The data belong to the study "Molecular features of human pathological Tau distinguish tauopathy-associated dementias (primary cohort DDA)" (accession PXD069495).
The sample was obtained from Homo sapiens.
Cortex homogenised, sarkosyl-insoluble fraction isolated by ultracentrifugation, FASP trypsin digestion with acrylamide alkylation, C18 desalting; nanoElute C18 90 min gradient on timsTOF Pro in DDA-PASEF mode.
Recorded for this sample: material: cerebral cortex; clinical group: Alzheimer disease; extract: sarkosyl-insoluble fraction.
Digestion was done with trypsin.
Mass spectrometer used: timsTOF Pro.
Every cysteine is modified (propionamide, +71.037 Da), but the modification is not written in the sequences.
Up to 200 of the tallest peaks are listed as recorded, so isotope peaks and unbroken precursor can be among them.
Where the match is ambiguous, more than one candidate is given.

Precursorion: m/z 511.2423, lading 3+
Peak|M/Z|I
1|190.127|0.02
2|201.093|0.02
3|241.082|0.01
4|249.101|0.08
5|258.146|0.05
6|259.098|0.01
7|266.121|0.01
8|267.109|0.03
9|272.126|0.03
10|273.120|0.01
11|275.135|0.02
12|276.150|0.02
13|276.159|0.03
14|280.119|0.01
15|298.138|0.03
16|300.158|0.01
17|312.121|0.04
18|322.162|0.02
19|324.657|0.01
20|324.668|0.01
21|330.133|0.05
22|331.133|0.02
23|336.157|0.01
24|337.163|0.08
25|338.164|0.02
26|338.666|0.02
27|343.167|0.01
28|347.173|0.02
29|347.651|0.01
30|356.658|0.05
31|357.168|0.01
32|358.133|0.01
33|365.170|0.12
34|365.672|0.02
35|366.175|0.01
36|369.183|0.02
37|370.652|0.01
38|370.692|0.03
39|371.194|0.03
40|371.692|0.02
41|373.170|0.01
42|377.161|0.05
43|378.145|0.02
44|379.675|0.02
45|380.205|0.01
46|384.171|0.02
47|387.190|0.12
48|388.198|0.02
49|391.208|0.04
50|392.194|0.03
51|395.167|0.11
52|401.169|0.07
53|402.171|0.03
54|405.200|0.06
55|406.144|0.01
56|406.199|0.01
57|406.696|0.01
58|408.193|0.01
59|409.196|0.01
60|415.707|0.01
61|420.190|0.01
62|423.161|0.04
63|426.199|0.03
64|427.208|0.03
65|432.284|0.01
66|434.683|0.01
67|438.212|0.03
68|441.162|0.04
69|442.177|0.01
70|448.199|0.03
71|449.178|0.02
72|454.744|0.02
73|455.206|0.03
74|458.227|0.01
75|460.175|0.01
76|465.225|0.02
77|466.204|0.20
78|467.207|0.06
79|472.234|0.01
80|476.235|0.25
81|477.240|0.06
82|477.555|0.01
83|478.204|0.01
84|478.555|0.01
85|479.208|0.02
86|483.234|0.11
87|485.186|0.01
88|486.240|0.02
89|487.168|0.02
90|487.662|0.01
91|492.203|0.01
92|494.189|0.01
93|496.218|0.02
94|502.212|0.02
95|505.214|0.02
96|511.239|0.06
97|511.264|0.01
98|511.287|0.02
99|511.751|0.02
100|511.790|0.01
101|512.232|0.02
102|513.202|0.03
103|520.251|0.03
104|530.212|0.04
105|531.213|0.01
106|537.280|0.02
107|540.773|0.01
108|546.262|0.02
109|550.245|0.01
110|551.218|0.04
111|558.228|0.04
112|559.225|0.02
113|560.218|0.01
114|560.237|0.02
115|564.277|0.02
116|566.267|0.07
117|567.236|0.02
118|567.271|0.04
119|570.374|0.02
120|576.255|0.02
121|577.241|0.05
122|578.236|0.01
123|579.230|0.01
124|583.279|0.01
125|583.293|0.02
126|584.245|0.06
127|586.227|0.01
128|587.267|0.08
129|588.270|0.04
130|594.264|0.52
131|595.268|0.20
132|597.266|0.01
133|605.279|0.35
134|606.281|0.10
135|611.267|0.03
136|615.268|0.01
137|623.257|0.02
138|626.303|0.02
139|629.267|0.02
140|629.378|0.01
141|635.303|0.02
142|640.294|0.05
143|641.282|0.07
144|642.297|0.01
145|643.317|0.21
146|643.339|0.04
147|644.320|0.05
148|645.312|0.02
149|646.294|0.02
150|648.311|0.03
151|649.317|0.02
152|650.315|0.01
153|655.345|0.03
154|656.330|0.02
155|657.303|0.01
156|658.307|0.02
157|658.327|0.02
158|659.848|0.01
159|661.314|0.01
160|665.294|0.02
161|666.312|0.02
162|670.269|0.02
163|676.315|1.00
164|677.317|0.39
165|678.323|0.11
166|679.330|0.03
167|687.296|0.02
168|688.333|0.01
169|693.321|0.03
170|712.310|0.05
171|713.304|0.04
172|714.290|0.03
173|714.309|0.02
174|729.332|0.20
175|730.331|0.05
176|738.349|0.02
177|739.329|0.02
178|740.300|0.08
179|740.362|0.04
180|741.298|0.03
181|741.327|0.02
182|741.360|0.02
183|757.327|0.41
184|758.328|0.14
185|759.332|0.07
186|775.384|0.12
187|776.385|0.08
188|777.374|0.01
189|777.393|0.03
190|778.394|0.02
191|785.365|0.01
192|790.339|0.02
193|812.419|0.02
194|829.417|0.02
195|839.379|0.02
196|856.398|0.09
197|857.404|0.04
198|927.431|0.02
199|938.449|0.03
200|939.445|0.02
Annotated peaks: internal-HE-H2O = 249.101; y2-H2O = 258.146; internal-HE = 267.109; internal-AEA = 272.126; y2 = 276.159; internal-VAE = 300.158; b3 = 337.163; b3 isotope = 338.164; y6++ = 338.666; b6-NH3++ = 370.652; internal-VAEA = 371.194; y3-H2O = 387.190; internal-QHE = 395.167; internal-AEAE = 401.169; internal-AEAE isotope = 402.171; y3 = 405.200; b7-NH3++ = 420.190; a4 = 438.212; b4-H2O = 448.199; b4-NH3 = 449.178; y4-H2O = 458.227; b4 = 466.204; b4 isotope = 467.207; y4 = 476.235; y4 isotope = 477.240; precursor+++ = 511.239; internal-HEQY = 558.228; a5 = 566.267; a5 isotope = 567.271; b5-H2O = 576.255; b5-NH3 = 577.241; y5-H2O = 587.267; y5-H2O isotope = 588.270; b5 = 594.264; b5 isotope = 595.268; y5 = 605.279; y5 isotope = 606.281; y6-H2O = 658.307; y6 = 676.315; y6 isotope = 677.317; y6 2nd isotope = 678.323; y6 3rd isotope = 679.330; a6 = 729.332; a6 isotope = 730.331; b6-NH3 = 740.300; b6-NH3 isotope = 741.298; b6 = 757.327; b6 isotope = 758.328; b6 2nd isotope = 759.332; y7 = 775.384; y7 isotope = 776.385; y7 2nd isotope = 777.393; y7 3rd isotope = 778.394; b7-NH3 = 839.379; b7 = 856.398; b7 isotope = 857.404; b8 = 927.431; y8 = 938.449; y8 isotope = 939.445
Assignment: AQHEQYVAEAEEK
Probability: 0.99
Modified residues: none
Formula: C65H98N18O25
Cleavages seen: 9 of 12
Protein match: CAP-Gly domain-containing linker protein 2 (CLIP2, Q9UDT6)
Protein positions: 401-413
Order not shown by the fragments: A1-H3, E12-K13